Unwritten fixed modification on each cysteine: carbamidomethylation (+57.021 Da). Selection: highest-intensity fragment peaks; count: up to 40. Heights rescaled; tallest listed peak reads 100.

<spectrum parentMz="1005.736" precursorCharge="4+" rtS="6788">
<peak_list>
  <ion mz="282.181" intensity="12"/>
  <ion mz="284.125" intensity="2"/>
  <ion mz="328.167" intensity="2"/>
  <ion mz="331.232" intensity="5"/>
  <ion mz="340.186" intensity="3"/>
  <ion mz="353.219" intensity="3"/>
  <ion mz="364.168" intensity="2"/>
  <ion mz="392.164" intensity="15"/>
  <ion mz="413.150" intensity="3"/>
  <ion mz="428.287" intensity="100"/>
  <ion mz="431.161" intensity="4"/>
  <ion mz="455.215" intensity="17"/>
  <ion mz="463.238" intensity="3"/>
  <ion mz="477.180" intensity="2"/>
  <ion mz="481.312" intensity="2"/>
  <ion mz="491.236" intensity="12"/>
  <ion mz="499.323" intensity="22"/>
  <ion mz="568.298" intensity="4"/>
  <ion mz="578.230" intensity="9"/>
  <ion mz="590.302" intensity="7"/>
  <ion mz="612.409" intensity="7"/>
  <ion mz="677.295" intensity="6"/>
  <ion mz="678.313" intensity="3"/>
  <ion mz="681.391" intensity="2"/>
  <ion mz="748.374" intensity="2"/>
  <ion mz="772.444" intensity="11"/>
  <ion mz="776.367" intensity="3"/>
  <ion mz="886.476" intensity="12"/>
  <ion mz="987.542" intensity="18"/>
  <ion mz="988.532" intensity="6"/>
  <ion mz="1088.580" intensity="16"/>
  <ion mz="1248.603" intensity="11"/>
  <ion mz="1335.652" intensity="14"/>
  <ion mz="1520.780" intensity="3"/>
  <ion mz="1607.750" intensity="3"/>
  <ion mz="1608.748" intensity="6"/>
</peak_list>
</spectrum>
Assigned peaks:
- y3, 331.23
- y4, 428.29
- y5, 499.32
- y6, 612.41
- y7, 772.44
- y8, 886.48
- y9, 987.54
- y10, 1088.58
- y11, 1248.60
- y12, 1335.65
- y15, 1607.75
- b3, 284.13
- b4, 431.16
- b5, 578.23
- b6, 677.30
- b7, 776.37
- b4-H2O, 413.15
- a7, 748.37
- int. LAP, 282.18
- int. PEL, 340.19
- int. APLA, 353.22
- int. PM(ox)F, 392.16
- int. PELD, 455.22
- int. CTTN, 477.18
- int. PM(ox)FV, 491.24
- int. PELDI, 568.30
- int. PM(ox)FVV, 590.30
Sequence: DAPM(ox)FVVGVNEHEYKPELDIISNASCTTNCLAPLAK 90%
Modifications: oxidation on M4
Share of listed intensity explained: 92%
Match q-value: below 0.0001

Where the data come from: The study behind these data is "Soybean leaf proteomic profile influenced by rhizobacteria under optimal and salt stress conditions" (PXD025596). This sample is of Glycine max origin. Sample conditions: material: leaf; setting: growth chamber, vermiculite; time: 28 days after planting. The digestion used trypsin. The spectra were recorded on Q Exactive HF.